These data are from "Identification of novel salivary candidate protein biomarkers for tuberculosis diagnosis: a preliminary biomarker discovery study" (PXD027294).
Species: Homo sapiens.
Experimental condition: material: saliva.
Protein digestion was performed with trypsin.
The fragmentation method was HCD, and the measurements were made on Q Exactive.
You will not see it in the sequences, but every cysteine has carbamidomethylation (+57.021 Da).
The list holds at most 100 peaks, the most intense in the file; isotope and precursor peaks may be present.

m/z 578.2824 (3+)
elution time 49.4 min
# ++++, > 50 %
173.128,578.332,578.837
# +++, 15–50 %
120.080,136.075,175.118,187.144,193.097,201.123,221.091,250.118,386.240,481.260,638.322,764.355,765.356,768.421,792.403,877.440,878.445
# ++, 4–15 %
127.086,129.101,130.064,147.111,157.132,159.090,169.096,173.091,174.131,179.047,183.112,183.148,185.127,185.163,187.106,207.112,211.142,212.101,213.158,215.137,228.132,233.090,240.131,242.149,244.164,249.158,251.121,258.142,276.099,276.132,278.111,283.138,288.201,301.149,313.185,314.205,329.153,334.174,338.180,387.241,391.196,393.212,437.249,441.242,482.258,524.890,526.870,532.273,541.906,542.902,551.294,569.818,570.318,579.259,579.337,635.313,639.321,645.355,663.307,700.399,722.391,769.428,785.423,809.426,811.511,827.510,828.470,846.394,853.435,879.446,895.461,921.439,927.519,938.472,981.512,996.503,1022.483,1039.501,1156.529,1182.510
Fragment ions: y1 +R at 175.12 | y2 +Y at 338.18 | y3 +V at 437.25 | y4 +N at 551.29 | y5 +S at 638.32 | y6 +K[+43.0058] at 809.43 | y7 +E at 938.47 | y8 +T at 1039.50 | b2 +SI at 201.12 | b3 +G at 258.14 | y6-NH3 at 792.40 | y7-NH3 at 921.44 | y8-NH3 at 1022.48 | y9-NH3 at 1182.51 | b2-H2O at 183.11 | b3-H2O at 240.13 | a2 at 173.13 | int. SNV-H2O at 283.14 | int. SNV at 301.15 | int. IGY at 334.17 | imm(Y) at 136.08 | a2 13C at 174.13 | y5 13C at 639.32
Sequence: SIGYLCTEK[+43.0058]SNVYR
Estimated confidence: 0.90
Lower-ranked matches: none close
PTMs: carbamylation on K9
Elemental formula: C74H117N21O25S
Mass error: +0.2 ppm
Share of listed intensity explained: 27%
Backbone bonds with an ion: 10 of 13
Protein: Protein LEG1 homolog (LEG1, Q6P5S2)
Precursor neutral mass: 1731.825 Da